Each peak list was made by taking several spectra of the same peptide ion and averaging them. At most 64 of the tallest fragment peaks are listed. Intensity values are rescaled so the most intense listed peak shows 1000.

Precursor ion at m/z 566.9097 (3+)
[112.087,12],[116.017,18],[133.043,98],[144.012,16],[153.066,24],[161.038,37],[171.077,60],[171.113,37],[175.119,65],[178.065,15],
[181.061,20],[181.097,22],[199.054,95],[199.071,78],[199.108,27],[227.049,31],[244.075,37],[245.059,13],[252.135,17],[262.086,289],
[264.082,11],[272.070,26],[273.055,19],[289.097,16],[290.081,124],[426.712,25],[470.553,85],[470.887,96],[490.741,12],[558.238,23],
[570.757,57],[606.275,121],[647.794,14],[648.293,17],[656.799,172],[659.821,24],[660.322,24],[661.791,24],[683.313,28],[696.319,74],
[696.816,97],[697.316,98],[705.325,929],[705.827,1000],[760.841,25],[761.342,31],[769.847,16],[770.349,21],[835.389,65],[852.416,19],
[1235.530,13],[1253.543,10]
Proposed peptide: C(cam)EPTAC(cam)QPTC(cam)YRR
Reliability: near certain, 99%
Alternative assignments: none close
Calculated monoisotopic mass: 1697.7072 Da | Intensity explained: 86%
Assigned peaks: 705.827 y(11) 2+ M+1, 705.325 y(11) 2+, 262.086 a(2), 656.799 y(10) 2+, 290.081 b(2), 606.275 y(9) 2+, 697.316 y(11)-NH3 2+ M+1, 133.043 a(1), 696.816 y(11)-NH3 2+, 470.887 y(11) 3+ M+1, 470.553 y(11) 3+, 696.319 y(11)-H2O 2+, 175.119 y(1), 835.389 y(6)-NH3, 570.757 y(8) 2+, 171.113 int. PT-CO, 761.342 y(12)-H2O 2+ M+1, 199.108 int. PT, 272.070 b(2)-H2O, 426.712 y(6) 2+, 760.841 y(12)-H2O 2+, 558.238 int. PTAC(cam)Q, 181.097 int. PT-H2O, 770.349 y(12) 2+ M+1, 852.416 y(6), 648.293 y(10)-H2O 2+ M+1, 769.847 y(12) 2+, 289.097 int. C(cam)Q, 647.794 y(10)-H2O 2+, 112.087 imm(R-NH3), 490.741 y(7) 2+

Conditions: The sample comes from Homo sapiens. Precursors were fragmented using HCD.